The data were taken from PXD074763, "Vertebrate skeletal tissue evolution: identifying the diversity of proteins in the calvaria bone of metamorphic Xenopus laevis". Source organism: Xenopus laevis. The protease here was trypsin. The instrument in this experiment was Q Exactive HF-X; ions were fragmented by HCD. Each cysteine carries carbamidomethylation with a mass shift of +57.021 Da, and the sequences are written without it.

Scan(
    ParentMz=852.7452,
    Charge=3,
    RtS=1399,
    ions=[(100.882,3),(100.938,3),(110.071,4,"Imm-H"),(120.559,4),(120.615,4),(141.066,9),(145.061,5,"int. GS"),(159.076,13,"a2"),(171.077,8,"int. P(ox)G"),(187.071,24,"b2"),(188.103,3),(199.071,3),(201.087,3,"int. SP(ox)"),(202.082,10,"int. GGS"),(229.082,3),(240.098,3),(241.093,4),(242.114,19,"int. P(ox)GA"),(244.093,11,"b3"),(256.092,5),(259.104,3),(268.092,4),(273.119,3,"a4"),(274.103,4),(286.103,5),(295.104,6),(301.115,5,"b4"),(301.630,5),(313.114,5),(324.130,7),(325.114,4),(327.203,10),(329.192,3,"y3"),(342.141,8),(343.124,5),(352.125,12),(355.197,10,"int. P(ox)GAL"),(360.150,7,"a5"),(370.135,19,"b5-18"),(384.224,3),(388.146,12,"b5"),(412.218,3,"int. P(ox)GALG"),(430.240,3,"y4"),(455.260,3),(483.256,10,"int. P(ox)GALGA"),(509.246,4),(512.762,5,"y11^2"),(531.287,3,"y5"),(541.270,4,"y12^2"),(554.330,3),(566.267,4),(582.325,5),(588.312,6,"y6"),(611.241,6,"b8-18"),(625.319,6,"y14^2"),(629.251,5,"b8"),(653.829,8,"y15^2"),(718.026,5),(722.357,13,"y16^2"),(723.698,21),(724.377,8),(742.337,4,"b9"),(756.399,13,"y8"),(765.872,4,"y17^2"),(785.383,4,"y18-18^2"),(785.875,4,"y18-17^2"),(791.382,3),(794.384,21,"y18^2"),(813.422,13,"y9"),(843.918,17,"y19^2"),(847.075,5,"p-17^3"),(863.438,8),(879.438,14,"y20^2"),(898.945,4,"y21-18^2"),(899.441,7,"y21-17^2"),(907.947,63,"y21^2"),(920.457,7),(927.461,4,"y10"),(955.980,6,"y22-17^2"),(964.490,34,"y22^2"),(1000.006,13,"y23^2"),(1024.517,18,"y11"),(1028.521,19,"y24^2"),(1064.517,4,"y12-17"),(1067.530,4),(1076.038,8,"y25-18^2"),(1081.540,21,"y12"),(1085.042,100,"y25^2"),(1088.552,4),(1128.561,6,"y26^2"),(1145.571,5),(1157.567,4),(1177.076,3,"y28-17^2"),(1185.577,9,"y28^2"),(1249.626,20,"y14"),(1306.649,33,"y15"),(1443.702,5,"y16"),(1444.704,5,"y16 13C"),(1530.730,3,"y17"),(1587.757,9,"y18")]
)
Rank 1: GEGGSP(ox)GALGAVGSHGPAGPNGPAGTTGPR
Posterior probability: 90%
Intensity explained: 77% | Order not fixed by the main ion series: G1-E2, P17-A18, P23-A24, G28-R30